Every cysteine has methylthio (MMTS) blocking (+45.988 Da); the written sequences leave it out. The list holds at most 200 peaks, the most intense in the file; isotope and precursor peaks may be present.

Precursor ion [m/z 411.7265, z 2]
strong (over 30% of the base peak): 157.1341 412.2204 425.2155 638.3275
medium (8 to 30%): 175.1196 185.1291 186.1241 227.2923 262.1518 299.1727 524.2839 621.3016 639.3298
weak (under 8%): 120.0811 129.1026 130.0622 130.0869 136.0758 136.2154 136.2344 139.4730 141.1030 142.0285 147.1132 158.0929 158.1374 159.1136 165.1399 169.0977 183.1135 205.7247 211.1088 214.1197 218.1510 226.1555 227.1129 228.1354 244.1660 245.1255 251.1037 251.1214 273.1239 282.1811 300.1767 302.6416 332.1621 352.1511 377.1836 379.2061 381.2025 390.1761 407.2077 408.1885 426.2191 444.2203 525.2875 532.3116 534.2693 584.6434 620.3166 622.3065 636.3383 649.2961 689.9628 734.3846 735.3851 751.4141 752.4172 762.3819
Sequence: ALNVYSR - confident
Calculated mass: 821.4396 Da
Precursor mass error: -1.3 ppm
Intensity explained: 78%
Cleavages seen: 6 of 6
Order taken from the database: none
Matched peaks:
136.0758	immonium Y
157.1341	a2+
158.0929	y1-NH3+
158.1374	a2+ iso1
175.1196	y1+
185.1291	b2+
186.1241	internal NV-CO
214.1197	internal NV
228.1354	internal LN
245.1255	y2-NH3+
251.1037	internal YS
262.1518	y2+
299.1727	b3+
300.1767	b3+ iso1
377.1836	internal NVY
407.2077	y3-H2O+
408.1885	y3-NH3+
425.2155	y3+
426.2191	y3+ iso1
524.2839	y4+
525.2875	y4+ iso1
620.3166	y5-H2O+
621.3016	y5-NH3+
622.3065	y5-NH3+ iso1
638.3275	y5+
639.3298	y5+ iso1
734.3846	y6-NH3+
735.3851	y6-NH3+ iso1
751.4141	y6+
752.4172	y6+ iso1

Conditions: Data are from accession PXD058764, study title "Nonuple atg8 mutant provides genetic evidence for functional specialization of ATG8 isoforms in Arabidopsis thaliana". The sample originates from Arabidopsis thaliana. Recorded for this sample: strain: Col-0; material: seedlings, 7-day-old; extract: streptavidin pull-down of biotinylated proteins, on-bead trypsin digest. Digestion of the proteins employed trypsin. Fragmentation was carried out by HCD, with Orbitrap Exploris 480 as the instrument.